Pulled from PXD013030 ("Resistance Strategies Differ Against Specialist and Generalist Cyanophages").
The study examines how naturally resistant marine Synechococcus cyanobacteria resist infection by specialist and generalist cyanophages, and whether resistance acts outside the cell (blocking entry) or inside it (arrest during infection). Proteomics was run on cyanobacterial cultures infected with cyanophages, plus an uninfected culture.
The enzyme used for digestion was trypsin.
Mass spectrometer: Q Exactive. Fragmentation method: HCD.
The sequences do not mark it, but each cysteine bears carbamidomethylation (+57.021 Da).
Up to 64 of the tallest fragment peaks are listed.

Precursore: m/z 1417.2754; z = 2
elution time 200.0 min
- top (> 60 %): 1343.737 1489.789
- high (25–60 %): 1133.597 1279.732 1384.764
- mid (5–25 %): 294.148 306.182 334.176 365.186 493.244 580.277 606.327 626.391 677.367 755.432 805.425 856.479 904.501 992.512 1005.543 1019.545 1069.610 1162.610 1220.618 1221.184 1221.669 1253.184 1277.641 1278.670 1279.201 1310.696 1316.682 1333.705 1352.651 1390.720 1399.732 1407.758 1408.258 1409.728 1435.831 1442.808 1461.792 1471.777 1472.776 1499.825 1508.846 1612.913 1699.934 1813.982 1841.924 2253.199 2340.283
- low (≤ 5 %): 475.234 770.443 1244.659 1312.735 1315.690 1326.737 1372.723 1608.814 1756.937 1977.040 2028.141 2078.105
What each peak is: 294.15 y2 +M(+15.99)K, 365.19 y3 +A, 493.24 y4 +Q, 606.33 y5 +I, 677.37 y6 +A, 805.43 y7 +Q, 904.50 y8 +V, 1005.54 y9 +T, 1343.74 y13, 1442.81 y14 +V, 1499.83 y15 +G, 1612.91 y16 +L, 1813.98 y18 +NS, 1977.04 y19 +Y, 2078.11 y20 +T, 1253.18 y24^2, 1310.70 y25^2 +N(+0.98), 626.39 b6, 755.43 b7 +E, 856.48 b8 +T, 1019.55 b9 +Y, 1133.60 b10 +N, 1220.62 b11 +S, 1333.71 b12 +L, 1390.72 b13 +G, 1489.79 b14 +V, 1699.93 b16 +PI, 1756.94 b17 +G, 2340.28 b23, 475.23 y4-18, 1069.61 y11-64, 1279.73 y13-64, 1435.83 y15-64, 1221.18 y24-64^2, 1244.66 y24-17^2, 1315.69 b12-18, 1316.68 b12-17, 1372.72 b13-18, 1471.78 b14-18, 1472.78 b14-17, 1461.79 a14, 1384.76 parent-64^2, 1407.76 parent-18^2, 1408.26 parent-17^2
Best match: VLN(+0.98)GLKETYNSLGVPIGATVQAIQAM(+15.99)K selected as M+1, good
Modifications: deamidation on N3 and oxidation on M26 | Calculated monoisotopic mass: 2831.5103 Da | Intensity explained: 81% | Cleavages seen: 21 of 26 | Order not fixed by the main ion series: V1-L2, G4-K6, P15-I16, M26-K27